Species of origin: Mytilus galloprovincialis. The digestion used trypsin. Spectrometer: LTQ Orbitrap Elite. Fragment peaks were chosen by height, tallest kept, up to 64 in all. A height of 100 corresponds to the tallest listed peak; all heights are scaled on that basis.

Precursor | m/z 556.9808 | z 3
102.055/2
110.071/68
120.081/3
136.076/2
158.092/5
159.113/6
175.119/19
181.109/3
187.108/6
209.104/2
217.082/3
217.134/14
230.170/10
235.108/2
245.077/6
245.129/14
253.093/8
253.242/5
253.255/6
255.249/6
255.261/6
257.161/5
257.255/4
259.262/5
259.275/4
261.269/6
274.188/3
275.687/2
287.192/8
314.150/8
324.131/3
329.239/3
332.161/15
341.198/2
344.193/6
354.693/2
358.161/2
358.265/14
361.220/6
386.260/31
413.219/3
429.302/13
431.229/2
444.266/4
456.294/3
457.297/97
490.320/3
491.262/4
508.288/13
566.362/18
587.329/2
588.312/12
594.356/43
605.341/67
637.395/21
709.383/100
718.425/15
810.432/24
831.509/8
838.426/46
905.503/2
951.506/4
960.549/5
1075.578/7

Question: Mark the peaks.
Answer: y1 = 175.119 | y2 = 274.188 | y3 = 361.220 | y4 = 508.288 | y5 = 605.341 | y6 = 718.425 | y7 = 831.509 | y8 = 960.549 | y9 = 1075.578 | b1 = 287.192 | b2 = 386.260 | b3 = 457.297 | b4 = 594.356 | b5 = 709.383 | b6 = 838.426 | b7 = 951.506 | y1-NH3 = 158.092 | y2-NH3 = 257.161 | y3-NH3 = 344.193 | y4-NH3 = 491.262 | y5-H2O = 587.329 | y5-NH3 = 588.312 | a2 = 358.265 | a3 = 429.302 | a4 = 566.362 | a6 = 810.432 | int SV-CO = 159.113 | int AH-CO = 181.109 | int SV = 187.108 | int AH = 209.104 | int DE-CO = 217.082 | int PF-CO = 217.134 | int FS = 235.108 | int DE = 245.077 | int PF = 245.129 | int HD = 253.093 | int PFS-H2O = 314.150 | int AHD = 324.131 | int PFS = 332.161 | int DEI = 358.161 | int PFSV = 431.229 | immonium E = 102.055 | immonium H = 110.071 | immonium F = 120.081 | intact tag = 230.170

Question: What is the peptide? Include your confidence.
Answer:
- [TMT6plex]-GVAHDEIIPFSVR (0.99)

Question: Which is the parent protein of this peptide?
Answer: DNA endonuclease RBBP8 (MGAL_10B029839, A0A8B6EYW9), residues 150 to 162.

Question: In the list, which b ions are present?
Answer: b1, b2, b3, b4, b5, b6 and b7.

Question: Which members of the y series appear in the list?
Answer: y1, y2, y3, y4, y5, y6, y7, y8 and y9.